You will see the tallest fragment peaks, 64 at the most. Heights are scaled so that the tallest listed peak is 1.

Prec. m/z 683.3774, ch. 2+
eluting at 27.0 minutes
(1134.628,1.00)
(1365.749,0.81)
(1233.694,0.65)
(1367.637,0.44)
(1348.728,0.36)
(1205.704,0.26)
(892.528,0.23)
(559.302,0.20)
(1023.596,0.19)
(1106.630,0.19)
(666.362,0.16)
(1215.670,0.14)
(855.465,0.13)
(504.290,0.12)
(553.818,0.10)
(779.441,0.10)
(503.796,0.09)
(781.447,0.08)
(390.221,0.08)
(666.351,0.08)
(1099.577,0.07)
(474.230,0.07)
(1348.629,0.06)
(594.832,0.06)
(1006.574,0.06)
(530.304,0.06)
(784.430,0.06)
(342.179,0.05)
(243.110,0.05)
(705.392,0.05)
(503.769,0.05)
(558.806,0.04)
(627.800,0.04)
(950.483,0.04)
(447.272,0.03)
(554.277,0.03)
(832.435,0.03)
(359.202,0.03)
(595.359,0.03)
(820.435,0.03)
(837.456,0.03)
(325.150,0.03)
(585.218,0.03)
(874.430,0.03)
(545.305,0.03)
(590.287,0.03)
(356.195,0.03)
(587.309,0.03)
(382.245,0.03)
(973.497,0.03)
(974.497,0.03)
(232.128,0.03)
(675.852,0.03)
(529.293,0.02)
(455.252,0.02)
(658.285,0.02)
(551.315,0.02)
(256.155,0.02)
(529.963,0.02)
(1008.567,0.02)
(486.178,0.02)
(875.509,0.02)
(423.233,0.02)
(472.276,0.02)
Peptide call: KATVEHLLNQVN
How sure: near certain, 99%
PTMs: none; Precursor error: -0.7 ppm; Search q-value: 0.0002; From protein: ABC transporter ATP-binding protein (CCNA_03681, A0A0H3CDR3); Specificity: one end was not made by the enzyme
Fragment assignments:
(1134.628,1.00) "b10+"
(1365.749,0.81) "precursor+"
(1233.694,0.65) "b11+"
(1367.637,0.44) "unknown"
(1348.728,0.36) "unknown"
(1205.704,0.26) "a11+"
(892.528,0.23) "b8+"
(559.302,0.20) "b10-NH3++"
(1023.596,0.19) "unknown"
(1106.630,0.19) "a10+"
(666.362,0.16) "b6+"
(1215.670,0.14) "b11-H2O+"
(855.465,0.13) "unknown"
(504.290,0.12) "unknown"
(553.818,0.10) "unknown"
(779.441,0.10) "b7+"
(503.796,0.09) "b9++"
(781.447,0.08) "unknown"
(390.221,0.08) "b7++"
(666.351,0.08) "unknown"
(1099.577,0.07) "unknown"
(474.230,0.07) "y4+"
(1348.629,0.06) "unknown"
(594.832,0.06) "unknown"
(1006.574,0.06) "b9+"
(530.304,0.06) "unknown"
(784.430,0.06) "unknown"
(342.179,0.05) "y3-H2O+"
(243.110,0.05) "NQ internal"
(705.392,0.05) "unknown"
(503.769,0.05) "unknown"
(558.806,0.04) "b10-H2O++"
(627.800,0.04) "unknown"
(950.483,0.04) "unknown"
(447.272,0.03) "unknown"
(554.277,0.03) "unknown"
(832.435,0.03) "unknown"
(359.202,0.03) "unknown"
(595.359,0.03) "unknown"
(820.435,0.03) "y7-NH3+"
(837.456,0.03) "y7+"
(325.150,0.03) "unknown"
(585.218,0.03) "unknown"
(874.430,0.03) "unknown"
(545.305,0.03) "unknown"
(590.287,0.03) "unknown"
(356.195,0.03) "LNQ internal"
(587.309,0.03) "y5+"
(382.245,0.03) "b4-H2O+"
(973.497,0.03) "unknown"
(974.497,0.03) "unknown"
(232.128,0.03) "y2+"
(675.852,0.03) "unknown"
(529.293,0.02) "b5+"
(455.252,0.02) "unknown"
(658.285,0.02) "unknown"
(551.315,0.02) "unknown"
(256.155,0.02) "unknown"
(529.963,0.02) "unknown"
(1008.567,0.02) "unknown"
(486.178,0.02) "unknown"
(875.509,0.02) "b8-NH3+"
(423.233,0.02) "unknown"
(472.276,0.02) "unknown"

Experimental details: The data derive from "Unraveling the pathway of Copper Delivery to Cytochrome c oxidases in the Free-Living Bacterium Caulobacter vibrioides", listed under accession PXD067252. Material from Caulobacter vibrioides NA1000 was analysed. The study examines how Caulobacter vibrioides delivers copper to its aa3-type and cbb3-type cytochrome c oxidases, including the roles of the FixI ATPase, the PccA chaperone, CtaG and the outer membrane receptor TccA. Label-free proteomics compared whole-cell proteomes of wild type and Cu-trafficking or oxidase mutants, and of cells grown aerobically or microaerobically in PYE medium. Sample conditions: strain: NA1000; material: whole cells. The protease used was trypsin. Acquired on timsTOF Pro.